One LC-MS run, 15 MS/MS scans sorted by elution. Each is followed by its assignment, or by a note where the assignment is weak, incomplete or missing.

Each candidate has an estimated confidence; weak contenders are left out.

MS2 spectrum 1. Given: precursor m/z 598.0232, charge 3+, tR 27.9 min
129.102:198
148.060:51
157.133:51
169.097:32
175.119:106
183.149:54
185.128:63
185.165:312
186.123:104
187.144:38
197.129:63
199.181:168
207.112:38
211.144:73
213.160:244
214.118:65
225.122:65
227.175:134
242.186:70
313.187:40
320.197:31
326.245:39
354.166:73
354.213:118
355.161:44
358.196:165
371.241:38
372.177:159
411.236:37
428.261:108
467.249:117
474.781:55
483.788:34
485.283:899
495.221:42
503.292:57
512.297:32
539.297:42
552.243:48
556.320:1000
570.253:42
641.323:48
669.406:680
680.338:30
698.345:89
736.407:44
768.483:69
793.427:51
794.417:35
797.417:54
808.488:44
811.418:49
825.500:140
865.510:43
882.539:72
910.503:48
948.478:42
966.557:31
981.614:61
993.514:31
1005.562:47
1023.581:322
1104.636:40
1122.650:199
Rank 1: VLLKPAGEGTGVIAGGPVR with an M+1 precursor [99%]
Monoisotopic mass: 1790.0414 Da | Residues whose order the peaks leave open: V1-L2, K4-E8, P17-V18
Matched peaks:
| m/z | ion |
|---|---|
| 157.13 | int IA-CO |
| 169.10 | int PA |
| 175.12 | y1 |
| 185.13 | int IA |
| 185.17 | a2 |
| 186.12 | y3²⁺ |
| 197.13 | int PV |
| 199.18 | int LL-CO |
| 213.16 | b2 |
| 227.18 | int LL |
| 242.19 | int LK |
| 326.25 | b3 |
| 354.21 | y3-NH3 |
| 355.16 | int PAGE |
| 371.24 | y3 |
| 411.24 | y4-NH3 |
| 428.26 | y4 |
| 474.78 | b10-H2O²⁺ |
| 483.79 | b10²⁺ |
| 485.28 | y5 |
| 503.29 | b11-H2O²⁺ |
| 512.30 | b11²⁺ |
| 539.30 | y6-NH3 |
| 556.32 | y6 |
| 669.41 | y7 |
| 768.48 | y8 |
| 808.49 | b8 |
| 825.50 | y9 |
| 865.51 | b9 |
| 966.56 | b10 |
| 1005.56 | b11-H2O |
| 1023.58 | b11 |
| 1104.64 | b12-H2O |
| 1122.65 | b12 |

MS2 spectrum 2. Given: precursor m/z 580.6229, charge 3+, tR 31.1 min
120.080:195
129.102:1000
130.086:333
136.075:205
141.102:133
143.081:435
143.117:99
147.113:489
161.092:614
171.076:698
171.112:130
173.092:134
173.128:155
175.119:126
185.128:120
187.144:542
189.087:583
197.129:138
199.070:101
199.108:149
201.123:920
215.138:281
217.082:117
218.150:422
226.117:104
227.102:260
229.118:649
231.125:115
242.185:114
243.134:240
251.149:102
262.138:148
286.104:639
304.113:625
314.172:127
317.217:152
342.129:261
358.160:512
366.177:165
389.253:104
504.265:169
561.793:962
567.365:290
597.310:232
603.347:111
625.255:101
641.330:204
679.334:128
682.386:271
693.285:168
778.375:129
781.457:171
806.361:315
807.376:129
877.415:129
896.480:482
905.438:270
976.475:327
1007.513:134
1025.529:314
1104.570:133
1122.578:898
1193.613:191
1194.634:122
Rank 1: STDLEAPEDVDHLVAK with an M+1 precursor [99%]
Monoisotopic mass: 1737.8421 Da | Residues whose order the peaks leave open: S1-T2, L4-E5, H12-L13
Matched peaks:
| m/z | ion |
|---|---|
| 129.10 | y1-H2O |
| 130.09 | y1-NH3 |
| 143.12 | int VA-CO |
| 147.11 | y1 |
| 161.09 | a2 |
| 171.08 | b2-H2O |
| 171.11 | int VA |
| 189.09 | b2 |
| 199.07 | int TD-H2O |
| 199.11 | int PE-CO |
| 201.12 | y2-NH3 |
| 215.14 | int LE-CO |
| 217.08 | int TD |
| 218.15 | y2 |
| 227.10 | int PE |
| 229.12 | int DL |
| 243.13 | int LE |
| 251.15 | int HL |
| 286.10 | b3-H2O |
| 304.11 | b3 |
| 314.17 | int LEA |
| 317.22 | y3 |
| 342.13 | int PED |
| 358.16 | int DLE |
| 366.18 | int DHL |
| 504.27 | y9-H2O²⁺ |
| 561.79 | y10²⁺ |
| 567.37 | y5 |
| 597.31 | y11²⁺ |
| 682.39 | y6 |
| 693.29 | int PEDVDH |
| 781.46 | y7 |
| 896.48 | y8 |
| 1007.51 | y9-H2O |
| 1025.53 | y9 |
| 1104.57 | y10-H2O |
| 1122.58 | y10 |
| 1193.61 | y11 |

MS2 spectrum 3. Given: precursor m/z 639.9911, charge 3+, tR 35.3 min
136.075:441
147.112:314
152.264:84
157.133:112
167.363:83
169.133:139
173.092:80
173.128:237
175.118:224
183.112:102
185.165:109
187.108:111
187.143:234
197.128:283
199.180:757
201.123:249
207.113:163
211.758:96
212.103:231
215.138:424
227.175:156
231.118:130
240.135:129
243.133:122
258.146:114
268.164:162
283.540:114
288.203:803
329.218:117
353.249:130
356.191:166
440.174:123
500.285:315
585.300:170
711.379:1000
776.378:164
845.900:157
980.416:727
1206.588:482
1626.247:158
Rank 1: IIVMRDESFDPNPDLR with an M+1 precursor [90%]
Monoisotopic mass: 1915.9462 Da | Residues whose order the peaks leave open: V3-D10, P11-N12, P13-D14
Matched peaks:
| m/z | ion |
|---|---|
| 175.12 | y1 |
| 199.18 | a2 |
| 212.10 | int PN |
| 227.18 | b2 |
| 231.12 | int VM |
| 288.20 | y2 |
| 356.19 | y6²⁺ |
| 500.29 | y4 |
| 711.38 | y6 |
| 845.90 | y14²⁺ |
| 1206.59 | b10 |

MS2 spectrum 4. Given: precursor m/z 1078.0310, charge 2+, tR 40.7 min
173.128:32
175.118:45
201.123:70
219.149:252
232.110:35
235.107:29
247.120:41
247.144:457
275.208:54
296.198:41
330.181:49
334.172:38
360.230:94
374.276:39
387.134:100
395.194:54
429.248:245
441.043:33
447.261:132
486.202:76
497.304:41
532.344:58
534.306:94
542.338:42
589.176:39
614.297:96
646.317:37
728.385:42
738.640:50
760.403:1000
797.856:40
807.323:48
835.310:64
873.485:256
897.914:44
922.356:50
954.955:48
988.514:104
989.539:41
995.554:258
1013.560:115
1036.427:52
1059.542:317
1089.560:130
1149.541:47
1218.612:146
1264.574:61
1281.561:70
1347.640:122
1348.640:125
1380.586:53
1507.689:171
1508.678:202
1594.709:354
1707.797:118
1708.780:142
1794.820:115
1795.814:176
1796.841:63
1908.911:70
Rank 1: FVLSLSC[+57.0215]EETDIPEC[+57.0215]VKK with an M+1 precursor [99%]
Monoisotopic mass: 2153.0384 Da | Residues whose order the peaks leave open: F1-V2, P13-E14
Matched peaks:
| m/z | ion |
|---|---|
| 173.13 | int LS-CO |
| 201.12 | int LS |
| 219.15 | a2 |
| 247.14 | b2 |
| 275.21 | y2 |
| 360.23 | b3 |
| 374.28 | y3 |
| 387.13 | int PEC[+57.0215] |
| 429.25 | b4-H2O |
| 447.26 | b4 |
| 486.20 | int PEC[+57.0215]V |
| 534.31 | y4 |
| 542.34 | b5-H2O |
| 614.30 | int PEC[+57.0215]VK |
| 646.32 | y5-NH3 |
| 760.40 | y6 |
| 797.86 | y13²⁺ |
| 873.49 | y7 |
| 897.91 | y15²⁺ |
| 988.51 | y8 |
| 1089.56 | y9 |
| 1218.61 | y10 |
| 1281.56 | b11 |
| 1347.64 | y11 |
| 1348.64 | y11 iso1 |
| 1507.69 | y12 |
| 1594.71 | y13 |
| 1707.80 | y14 |
| 1794.82 | y15 |
| 1795.81 | y15 iso1 |

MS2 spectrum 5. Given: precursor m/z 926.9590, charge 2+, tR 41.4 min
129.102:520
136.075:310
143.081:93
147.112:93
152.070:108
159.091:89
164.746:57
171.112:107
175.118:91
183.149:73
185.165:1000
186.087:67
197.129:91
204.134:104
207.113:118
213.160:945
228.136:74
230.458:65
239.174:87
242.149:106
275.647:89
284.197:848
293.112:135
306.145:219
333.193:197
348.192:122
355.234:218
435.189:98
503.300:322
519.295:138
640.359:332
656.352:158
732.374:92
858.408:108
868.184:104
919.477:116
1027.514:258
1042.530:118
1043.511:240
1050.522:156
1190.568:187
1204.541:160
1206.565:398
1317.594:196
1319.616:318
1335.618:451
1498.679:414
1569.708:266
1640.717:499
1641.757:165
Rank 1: LVAAYEYC[+57.0215]NLH[+15.9949]GLWK [65%]; or another sequence or form [35%]
Matched peaks:
| m/z | ion |
|---|---|
| 129.10 | y1-H2O |
| 136.08 | imm. Y |
| 143.08 | int AA |
| 147.11 | y1 |
| 159.09 | imm. W |
| 171.11 | int VA |
| 185.17 | a2 |
| 213.16 | b2 |
| 228.14 | int NL |
| 242.15 | int VAA |
| 284.20 | b3 |
| 293.11 | int YE |
| 306.15 | int AAY |
| 333.19 | y2 |
| 355.23 | b4 |
| 435.19 | int AAYE |
| 503.30 | y4 |
| 656.35 | y5 |
| 1043.51 | y8 |
| 1206.57 | y9 |
| 1317.59 | y10-H2O |
| 1335.62 | y10 |
| 1498.68 | y11 |
| 1569.71 | y12 |

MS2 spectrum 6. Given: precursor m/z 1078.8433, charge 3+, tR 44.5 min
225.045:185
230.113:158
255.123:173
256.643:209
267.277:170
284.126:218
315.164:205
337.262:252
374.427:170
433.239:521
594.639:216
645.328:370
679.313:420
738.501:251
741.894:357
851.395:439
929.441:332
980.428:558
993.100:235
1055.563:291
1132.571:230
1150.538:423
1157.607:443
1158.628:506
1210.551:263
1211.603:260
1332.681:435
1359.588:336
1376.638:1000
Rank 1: KLIMNLGYSHPVEMEDPEGIETAMDGQTK with an M+1 precursor [90%]
Monoisotopic mass: 3232.5090 Da | Residues whose order the peaks leave open: K1-H10, P11-E13, M14-D16, P17-E18, G19-I20, T22-A23, M24-D25, G26-K29
Matched peaks:
| m/z | ion |
|---|---|
| 230.11 | int QT |
| 284.13 | int PEG |
| 337.26 | b3-H2O |
| 433.24 | y4 |
| 679.31 | y6 |
| 741.89 | b13²⁺ |
| 851.40 | y8 |
| 929.44 | b16²⁺ |
| 980.43 | y9 |
| 1150.54 | y11 |
| 1157.61 | b10 |
| 1359.59 | y13-NH3 |
| 1376.64 | y13 |

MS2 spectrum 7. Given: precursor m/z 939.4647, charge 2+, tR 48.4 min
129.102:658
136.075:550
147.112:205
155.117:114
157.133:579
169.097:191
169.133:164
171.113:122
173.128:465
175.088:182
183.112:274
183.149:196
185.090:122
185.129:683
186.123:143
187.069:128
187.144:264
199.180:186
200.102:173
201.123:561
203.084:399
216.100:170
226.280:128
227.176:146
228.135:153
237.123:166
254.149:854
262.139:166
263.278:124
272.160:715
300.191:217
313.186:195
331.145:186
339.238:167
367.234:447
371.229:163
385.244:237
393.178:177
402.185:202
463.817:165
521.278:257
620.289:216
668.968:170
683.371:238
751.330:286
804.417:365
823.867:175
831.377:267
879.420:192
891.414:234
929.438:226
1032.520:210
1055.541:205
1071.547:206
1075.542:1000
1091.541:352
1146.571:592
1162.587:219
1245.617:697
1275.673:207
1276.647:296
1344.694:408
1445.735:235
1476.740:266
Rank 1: AMAQMVVDNIALEAEGSK with an M+1 precursor [90%]
Monoisotopic mass: 1875.9070 Da | Residues whose order the peaks leave open: A1-M2, A3-Q4, D8-I10, A11-L12, E13-S17
Matched peaks:
| m/z | ion |
|---|---|
| 129.10 | y1-H2O |
| 147.11 | y1 |
| 175.09 | a2 |
| 203.08 | b2 |
| 402.19 | b4 |
| 620.29 | y6 |
| 804.42 | y8 |
| 1146.57 | y11 |
| 1245.62 | y12 |
| 1344.69 | y13 |

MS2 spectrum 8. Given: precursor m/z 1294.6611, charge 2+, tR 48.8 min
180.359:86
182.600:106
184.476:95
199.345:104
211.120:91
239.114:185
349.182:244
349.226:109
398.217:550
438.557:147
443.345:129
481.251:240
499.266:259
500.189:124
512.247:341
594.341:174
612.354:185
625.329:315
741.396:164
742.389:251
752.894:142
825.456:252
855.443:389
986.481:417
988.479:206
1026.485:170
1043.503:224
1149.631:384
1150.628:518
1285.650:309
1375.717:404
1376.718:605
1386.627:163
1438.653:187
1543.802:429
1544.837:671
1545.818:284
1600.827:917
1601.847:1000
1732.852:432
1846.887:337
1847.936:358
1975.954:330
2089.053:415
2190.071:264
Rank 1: FLHTLENMGPAPEPNLTVLYSSR with an M+2 precursor [95%]
Monoisotopic mass: 2585.2948 Da | Residues whose order the peaks leave open: F1-H3, P10-A11, P12-E13, P14-L16, T17-V18, S21-R23
Matched peaks:
| m/z | ion |
|---|---|
| 211.12 | int HT-CO |
| 239.11 | int HT |
| 349.18 | y3 |
| 398.22 | b3 |
| 481.25 | b4-H2O |
| 499.27 | b4 |
| 512.25 | y4 |
| 594.34 | b5-H2O |
| 612.35 | b5 |
| 625.33 | y5 |
| 741.40 | b6 |
| 825.46 | y7 |
| 855.44 | b7 |
| 986.48 | b8 |
| 1026.49 | b9-NH3 |
| 1043.50 | b9 |
| 1149.63 | y10 |
| 1150.63 | y10 iso1 |
| 1375.72 | y12 |
| 1376.72 | y12 iso1 |
| 1543.80 | y14 |
| 1600.83 | y15 |

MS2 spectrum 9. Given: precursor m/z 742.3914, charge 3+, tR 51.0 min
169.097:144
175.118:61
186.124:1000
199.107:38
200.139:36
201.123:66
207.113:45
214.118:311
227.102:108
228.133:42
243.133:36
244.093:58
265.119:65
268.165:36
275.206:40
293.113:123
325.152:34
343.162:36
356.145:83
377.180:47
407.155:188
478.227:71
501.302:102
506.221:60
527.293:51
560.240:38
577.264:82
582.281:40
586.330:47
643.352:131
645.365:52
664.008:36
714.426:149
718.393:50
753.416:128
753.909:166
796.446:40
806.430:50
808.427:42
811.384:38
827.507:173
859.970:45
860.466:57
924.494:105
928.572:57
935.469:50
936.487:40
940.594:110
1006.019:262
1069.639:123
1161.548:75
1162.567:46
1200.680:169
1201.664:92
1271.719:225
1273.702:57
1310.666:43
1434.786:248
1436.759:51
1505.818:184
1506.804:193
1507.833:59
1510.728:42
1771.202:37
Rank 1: NVYENVAYAMEIIGRPEKK with an M+1 precursor [99%]
Monoisotopic mass: 2223.1358 Da | Residues whose order the peaks leave open: N1-V2, N5-V6, G14-R15, P16-E17
Matched peaks:
| m/z | ion |
|---|---|
| 186.12 | a2 |
| 199.11 | int PE-CO |
| 214.12 | b2 |
| 227.10 | int PE |
| 243.13 | int EI |
| 244.09 | int EN |
| 265.12 | int YE-CO |
| 275.21 | y2 |
| 293.11 | int YE |
| 325.15 | int ENV-H2O |
| 343.16 | int ENV |
| 377.18 | b3 |
| 407.16 | int YEN |
| 478.23 | a4 |
| 501.30 | y4 |
| 506.22 | b4 |
| 714.43 | y6 |
| 753.42 | y13²⁺ |
| 827.51 | y7 |
| 859.97 | y15²⁺ |
| 860.47 | y15²⁺ iso1 |
| 924.49 | y16²⁺ |
| 940.59 | y8 |
| 1006.02 | y17²⁺ |
| 1069.64 | y9 |
| 1200.68 | y10 |
| 1271.72 | y11 |
| 1434.79 | y12 |
| 1505.82 | y13 |
| 1510.73 | b13 |

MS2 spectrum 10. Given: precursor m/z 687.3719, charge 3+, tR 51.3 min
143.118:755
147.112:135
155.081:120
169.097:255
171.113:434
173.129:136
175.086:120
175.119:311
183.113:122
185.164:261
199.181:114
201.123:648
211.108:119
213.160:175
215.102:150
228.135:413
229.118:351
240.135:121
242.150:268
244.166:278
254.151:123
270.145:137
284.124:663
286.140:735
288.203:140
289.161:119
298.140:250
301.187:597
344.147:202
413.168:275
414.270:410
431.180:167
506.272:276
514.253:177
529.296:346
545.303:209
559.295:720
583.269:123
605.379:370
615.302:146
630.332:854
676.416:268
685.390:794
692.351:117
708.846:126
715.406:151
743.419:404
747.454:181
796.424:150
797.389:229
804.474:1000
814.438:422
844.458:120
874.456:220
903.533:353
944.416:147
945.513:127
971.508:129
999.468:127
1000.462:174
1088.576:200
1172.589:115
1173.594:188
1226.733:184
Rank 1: LNLPTTFVSGGPMLAGNVGGR with an M+2 precursor [90%]
Monoisotopic mass: 2057.0728 Da | Residues whose order the peaks leave open: L1-N2, L3-V8, S9-G11, G16-V18
Matched peaks:
| m/z | ion |
|---|---|
| 175.12 | y1 |
| 211.11 | b2-NH3 |
| 228.14 | b2 |
| 289.16 | y3 |
| 559.30 | y6 |
| 630.33 | y7 |
| 743.42 | y8 |
| 874.46 | y9 |
| 971.51 | y10 |
| 1172.59 | y13 |
| 1173.59 | y13 iso1 |

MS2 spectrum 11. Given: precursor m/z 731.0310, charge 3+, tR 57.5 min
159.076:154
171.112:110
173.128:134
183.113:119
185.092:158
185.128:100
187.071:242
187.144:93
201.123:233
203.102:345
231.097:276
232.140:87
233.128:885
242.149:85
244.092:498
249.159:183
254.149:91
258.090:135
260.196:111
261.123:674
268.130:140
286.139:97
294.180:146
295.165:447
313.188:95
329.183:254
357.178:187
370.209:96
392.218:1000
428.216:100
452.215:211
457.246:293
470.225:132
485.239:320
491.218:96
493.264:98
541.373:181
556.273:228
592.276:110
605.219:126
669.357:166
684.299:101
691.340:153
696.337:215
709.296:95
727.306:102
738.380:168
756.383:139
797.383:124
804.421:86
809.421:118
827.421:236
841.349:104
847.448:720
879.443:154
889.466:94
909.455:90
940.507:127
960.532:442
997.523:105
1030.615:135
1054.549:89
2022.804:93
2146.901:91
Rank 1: DAGIQALSALGGPC[+57.0215]PSTTTPYI with an M+1 precursor [99%]
Monoisotopic mass: 2189.0674 Da | Residues whose order the peaks leave open: D1-A2, P13-C14, P15-T18, Y21-I22
Matched peaks:
| m/z | ion |
|---|---|
| 159.08 | a2 |
| 187.07 | b2 |
| 242.15 | int AGI |
| 244.09 | b3 |
| 268.13 | int PST-H2O |
| 286.14 | int PST |
| 295.17 | y2 |
| 313.19 | int IQA |
| 329.18 | a4 |
| 357.18 | b4 |
| 370.21 | int AGIQ |
| 392.22 | y3 |
| 485.24 | b5 |
| 493.26 | y4 |
| 556.27 | b6 |
| 669.36 | b7 |
| 738.38 | b8-H2O |
| 756.38 | b8 |
| 809.42 | b9-H2O |
| 827.42 | b9 |
| 879.44 | y8 |
| 940.51 | b10 |
| 997.52 | b11 |
| 1054.55 | b12 |

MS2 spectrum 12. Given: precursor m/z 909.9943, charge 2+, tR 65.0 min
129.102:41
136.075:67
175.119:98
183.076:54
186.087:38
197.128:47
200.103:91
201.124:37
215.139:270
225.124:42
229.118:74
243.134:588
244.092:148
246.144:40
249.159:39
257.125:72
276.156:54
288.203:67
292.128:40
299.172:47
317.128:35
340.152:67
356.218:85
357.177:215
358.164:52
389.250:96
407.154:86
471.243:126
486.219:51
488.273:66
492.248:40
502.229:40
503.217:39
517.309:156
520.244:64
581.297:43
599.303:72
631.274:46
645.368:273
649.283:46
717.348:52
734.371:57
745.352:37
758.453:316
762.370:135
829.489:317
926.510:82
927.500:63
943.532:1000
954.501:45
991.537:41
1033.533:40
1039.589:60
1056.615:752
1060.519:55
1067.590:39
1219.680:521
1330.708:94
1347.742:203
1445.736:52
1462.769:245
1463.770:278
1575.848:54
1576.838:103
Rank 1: LELDQYINALQQTLR with an M+1 precursor [99%]
Monoisotopic mass: 1816.9683 Da | Residues whose order the peaks leave open: L1-E2
Matched peaks:
| m/z | ion |
|---|---|
| 136.08 | imm. Y |
| 175.12 | y1 |
| 186.09 | int NA |
| 201.12 | int LD-CO |
| 215.14 | a2 |
| 225.12 | b2-H2O |
| 229.12 | int LD |
| 243.13 | b2 |
| 244.09 | int DQ |
| 257.13 | int QQ |
| 288.20 | y2 |
| 292.13 | int QY |
| 299.17 | int INA |
| 356.22 | b3 |
| 357.18 | int LDQ |
| 389.25 | y3 |
| 407.15 | int DQY |
| 471.24 | b4 |
| 486.22 | int ELDQ |
| 517.31 | y4 |
| 581.30 | b5-H2O |
| 599.30 | b5 |
| 645.37 | y5 |
| 734.37 | a6 |
| 758.45 | y6 |
| 762.37 | b6 |
| 829.49 | y7 |
| 926.51 | y8-NH3 |
| 943.53 | y8 |
| 1039.59 | y9-NH3 |
| 1056.62 | y9 |
| 1219.68 | y10 |
| 1330.71 | y11-NH3 |
| 1347.74 | y11 |
| 1445.74 | y12-NH3 |
| 1462.77 | y12 |
| 1463.77 | y12 iso1 |
| 1575.85 | y13 |
| 1576.84 | y13 iso1 |

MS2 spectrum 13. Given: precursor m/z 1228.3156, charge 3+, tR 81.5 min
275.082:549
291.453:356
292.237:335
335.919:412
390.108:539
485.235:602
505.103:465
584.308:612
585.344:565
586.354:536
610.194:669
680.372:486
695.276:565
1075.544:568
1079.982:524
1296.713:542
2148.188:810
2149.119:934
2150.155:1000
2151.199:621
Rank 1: NC[+57.0215]DYGIVGDVNVILPLLTQALDTGEKQPAPPMIK with an M+3 precursor [55%]; or another sequence or form [45%]
Matched peaks:
| m/z | ion |
|---|---|
| 275.08 | b2 |
| 390.11 | b3 |
| 585.34 | y5 |
| 610.19 | b5 |
| 1296.71 | y12 |
| 2148.19 | y20 |

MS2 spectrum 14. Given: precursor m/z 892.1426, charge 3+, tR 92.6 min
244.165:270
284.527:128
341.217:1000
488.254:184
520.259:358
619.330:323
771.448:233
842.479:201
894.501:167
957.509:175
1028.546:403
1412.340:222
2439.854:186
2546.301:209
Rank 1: VAFAMVPTSIAELMAIADAGLLM[+15.9949]PPK with an M+1 precursor [90%]
Monoisotopic mass: 2672.3991 Da | Residues whose order the peaks leave open: V1-M5, P7-I16, G20-L22, P25-K26
Matched peaks:
| m/z | ion |
|---|---|
| 244.17 | y2 |
| 341.22 | y3 |
| 488.25 | y4 |
| 520.26 | b5 |
| 619.33 | b6 |
| 771.45 | y7 |
| 842.48 | y8 |
| 957.51 | y9 |
| 1028.55 | y10 |

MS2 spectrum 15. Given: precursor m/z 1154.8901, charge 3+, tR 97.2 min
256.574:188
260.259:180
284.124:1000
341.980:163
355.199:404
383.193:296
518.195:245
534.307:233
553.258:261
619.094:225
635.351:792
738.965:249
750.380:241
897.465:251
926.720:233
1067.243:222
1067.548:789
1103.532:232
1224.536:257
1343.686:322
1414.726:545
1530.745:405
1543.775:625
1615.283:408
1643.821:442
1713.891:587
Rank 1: SM[+15.9949]PADVTAYAGMDALTHAVEAYIGLFDTPYVR with an M+1 precursor [70%]; or SMP[+15.9949]ADVTAYAGMDALTHAVEAYIGLFDTPYVR with an M+1 precursor [10%]; or SMPADVTAYAGM[+15.9949]DALTHAVEAYIGLFDTPYVR with an M+1 precursor [5%]
Matched peaks (first sequence):
| m/z | ion |
|---|---|
| 284.12 | int PAD |
| 383.19 | int PADV |
| 518.20 | b5 |
| 534.31 | y4 |
| 553.26 | b6-CH4SO |
| 635.35 | y5 |
| 750.38 | y6 |
| 1067.55 | y9 |
| 1343.69 | y11 |
| 1414.73 | y12 |
| 1543.78 | y13 |
| 1713.89 | y15 |

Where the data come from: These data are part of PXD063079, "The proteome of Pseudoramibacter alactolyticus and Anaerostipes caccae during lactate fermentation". The study covers Anaerostipes caccae and Pseudoramibacter alactolyticus. Cleavage enzyme: trypsin. MS2 spectra: HCD, acquired on Q Exactive.